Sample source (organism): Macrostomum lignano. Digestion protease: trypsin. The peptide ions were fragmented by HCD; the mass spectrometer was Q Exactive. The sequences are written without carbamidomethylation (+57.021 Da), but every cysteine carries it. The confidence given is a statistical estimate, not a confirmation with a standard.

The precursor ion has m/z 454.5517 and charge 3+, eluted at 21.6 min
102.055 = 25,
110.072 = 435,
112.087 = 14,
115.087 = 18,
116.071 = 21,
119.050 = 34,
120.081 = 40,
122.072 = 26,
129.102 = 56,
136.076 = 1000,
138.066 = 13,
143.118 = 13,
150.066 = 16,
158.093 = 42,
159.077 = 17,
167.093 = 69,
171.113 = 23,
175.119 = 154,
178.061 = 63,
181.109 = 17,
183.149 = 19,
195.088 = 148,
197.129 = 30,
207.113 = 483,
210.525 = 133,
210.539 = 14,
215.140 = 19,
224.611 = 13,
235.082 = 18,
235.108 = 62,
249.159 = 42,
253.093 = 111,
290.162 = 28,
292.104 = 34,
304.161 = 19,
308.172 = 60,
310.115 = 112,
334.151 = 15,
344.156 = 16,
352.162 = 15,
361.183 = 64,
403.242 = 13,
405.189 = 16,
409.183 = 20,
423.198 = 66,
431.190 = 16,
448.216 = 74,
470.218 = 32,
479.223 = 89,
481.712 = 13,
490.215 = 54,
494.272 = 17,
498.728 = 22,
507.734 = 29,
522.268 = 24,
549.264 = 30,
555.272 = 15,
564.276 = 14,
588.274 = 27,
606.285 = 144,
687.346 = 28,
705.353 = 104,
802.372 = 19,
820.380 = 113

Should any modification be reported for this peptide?
No, there is none to report.

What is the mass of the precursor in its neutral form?
Result 1360.633 Da; calc: (m/z − 1.00728) × 3.

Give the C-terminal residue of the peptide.
Arginine, i.e. R.

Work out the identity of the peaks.
102.055  imm E
110.072  imm H
112.087  imm R-NH3
136.076  imm Y
143.118  internal-LG-CO
158.093  y1-NH3
159.077  internal-GT
167.093  internal-GH-CO
171.113  internal-LG
175.119  y1
195.088  internal-GH
207.113  a2
224.611  y4^2
235.108  b2
253.093  internal-HD
304.161  y2
308.172  internal-LGH
310.115  internal-GHD
344.156  y3-NH3
352.162  internal-HDV
361.183  y3
409.183  internal-GHDV
423.198  internal-LGHD
431.190  y4-NH3
448.216  y4
470.218  y9-H2O^2
479.223  y9^2
498.728  y10-H2O^2
507.734  y10^2
549.264  y5
555.272  y11-H2O^2
564.276  y11^2
588.274  y6-H2O
606.285  y6
687.346  y7-H2O
705.353  y7
802.372  y8-H2O
820.380  y8

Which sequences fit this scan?
1. AYLGHDVGTSGER (near certain)

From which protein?
H15 domain-containing protein (A0A1I8G187), residues 62 to 74; it is shared, with other genes numbering 2.

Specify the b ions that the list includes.
b2.

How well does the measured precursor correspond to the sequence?
Computed m/z 454.5530, giving -2.8 ppm error.

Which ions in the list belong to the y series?
y1, y2, y3, y4, y5, y6, y7, y8, y9, y10 and y11.